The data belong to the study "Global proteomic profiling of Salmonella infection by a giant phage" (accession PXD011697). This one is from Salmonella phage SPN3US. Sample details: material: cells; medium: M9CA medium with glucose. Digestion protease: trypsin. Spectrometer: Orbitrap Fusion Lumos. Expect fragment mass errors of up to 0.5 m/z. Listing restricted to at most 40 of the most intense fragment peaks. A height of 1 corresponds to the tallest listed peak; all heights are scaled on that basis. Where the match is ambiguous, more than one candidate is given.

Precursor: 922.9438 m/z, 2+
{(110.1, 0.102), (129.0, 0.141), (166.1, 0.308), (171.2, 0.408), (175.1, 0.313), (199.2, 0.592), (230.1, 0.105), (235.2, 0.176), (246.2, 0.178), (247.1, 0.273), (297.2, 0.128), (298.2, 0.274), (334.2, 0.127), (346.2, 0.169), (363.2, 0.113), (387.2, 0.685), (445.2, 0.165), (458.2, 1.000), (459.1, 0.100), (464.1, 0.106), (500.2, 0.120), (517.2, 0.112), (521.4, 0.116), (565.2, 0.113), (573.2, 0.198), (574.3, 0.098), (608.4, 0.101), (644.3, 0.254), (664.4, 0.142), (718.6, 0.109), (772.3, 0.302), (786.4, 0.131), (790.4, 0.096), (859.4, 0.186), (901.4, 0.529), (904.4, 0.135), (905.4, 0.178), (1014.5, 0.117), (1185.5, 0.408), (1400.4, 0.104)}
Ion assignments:
171.2,a_2
175.1,y_1
199.2,b_2
298.2,b_3
387.2,y_3
445.2,b_4
458.2,y_4
459.1,y_4 isotope
573.2,y_5
574.3,y_5 isotope
644.3,y_6
772.3,y_7
901.4,y_8
1014.5,y_9
1185.5,y_11
Candidate: VVVM[Oxidation]SQGNIEQADAPDR - 0.99
Mods: oxidation on M4 | Molecular formula: C75H125N23O29S | Theoretical neutral mass: 1843.8734 Da | Precursor mass error: -0.2 ppm | Intensity explained: 60% | Bond coverage: 12 of 16 | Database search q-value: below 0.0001 | Order taken from the database: S5-Q6, G7-N8, P15-D16